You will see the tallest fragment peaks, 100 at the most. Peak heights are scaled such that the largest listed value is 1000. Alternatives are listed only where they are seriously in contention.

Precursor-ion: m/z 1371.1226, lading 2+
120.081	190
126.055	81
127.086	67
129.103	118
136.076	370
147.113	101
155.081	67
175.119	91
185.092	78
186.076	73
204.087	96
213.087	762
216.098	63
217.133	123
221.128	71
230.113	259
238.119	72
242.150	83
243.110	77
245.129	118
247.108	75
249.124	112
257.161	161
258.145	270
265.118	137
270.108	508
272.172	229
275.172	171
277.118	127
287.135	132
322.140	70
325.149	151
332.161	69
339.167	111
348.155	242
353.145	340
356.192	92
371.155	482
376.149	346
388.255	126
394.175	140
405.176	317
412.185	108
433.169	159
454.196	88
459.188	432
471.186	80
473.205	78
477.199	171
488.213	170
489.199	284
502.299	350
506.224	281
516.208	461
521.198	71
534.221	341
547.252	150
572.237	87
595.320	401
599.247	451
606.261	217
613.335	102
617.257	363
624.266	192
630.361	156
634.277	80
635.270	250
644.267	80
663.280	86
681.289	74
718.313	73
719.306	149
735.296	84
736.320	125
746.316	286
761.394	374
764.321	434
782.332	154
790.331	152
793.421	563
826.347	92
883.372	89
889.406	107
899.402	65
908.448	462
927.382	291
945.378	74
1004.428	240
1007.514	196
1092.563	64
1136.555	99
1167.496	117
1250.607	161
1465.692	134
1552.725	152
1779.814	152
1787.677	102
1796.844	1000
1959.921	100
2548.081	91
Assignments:
m/z 1796.844: y15
m/z 213.087: int(PD)
m/z 793.421: y6
m/z 270.108: int(GPD)
m/z 371.155: b4
m/z 908.448: y7
m/z 516.208: b5-H2O
m/z 764.321: b7-H2O
m/z 136.076: imm Y
m/z 617.257: b6-H2O
m/z 502.299: y4
m/z 376.149: int(PDY)
m/z 534.221: b5
m/z 353.145: b4-H2O
m/z 927.382: b8-H2O
m/z 506.224: a5
m/z 258.145: y2-NH3
m/z 635.270: b6
m/z 1007.514: y8
m/z 624.266: int(PDYTF)
m/z 120.081: imm F
m/z 477.199: int(PDYT)
m/z 275.172: y2
m/z 1250.607: y10
m/z 257.161: y2-H2O
m/z 433.169: int(GPDY)
m/z 630.361: y5
m/z 782.332: b7
m/z 1552.725: y13
m/z 1779.814: y15-NH3
m/z 547.252: int(PFSSQ)
m/z 394.175: int(YTF-H2O)
m/z 265.118: int(YT)
m/z 1465.692: y12
m/z 388.255: y3
m/z 217.133: int(PF-CO)
m/z 129.103: y1-H2O
m/z 245.129: int(PF)
m/z 249.124: int(TF)
m/z 412.185: int(YTF)
m/z 613.335: y5-NH3
m/z 147.113: y1
m/z 1959.921: y16
m/z 1136.555: y9
m/z 356.192: int(QNL)
m/z 242.150: int(LQ)
m/z 185.092: int(PD-CO)
m/z 243.110: int(QN)
m/z 247.108: int(YT-H2O)
m/z 238.119: b3-H2O
m/z 521.198: int(DYQN)
m/z 221.128: int(TF-CO)
m/z 322.140: int(FSS)
m/z 332.161: int(PFS)
m/z 127.086: int(GP-CO)
m/z 155.081: int(GP)
m/z 216.098: int(SQ)
Proposed sequence: TGPDYTFYPFSSQNEVDYQNLQK (0.99)
Elemental formula: C124H173N29O42 | Calculated monoisotopic mass: 2740.2293 Da | Share of listed intensity explained: 65% | Bonds covered: 17 of 22 | Peptide ends: one end was not made by the enzyme | Residues the ladder does not order: T1-D4, P9-F10, S12-Q13

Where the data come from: The study covers Spodoptera frugiperda and Trichoplusia ni. Sample conditions: strain: Sf21; material: cells; extract: tryptic peptides, high pH reversed-phase prefractionated; method: MaxQuant Andromeda peak list, HCD FTMS. Proteins were proteolysed with trypsin. Peaks come from MaxQuant's processed lists, in which most multiply charged fragments are given as 1+.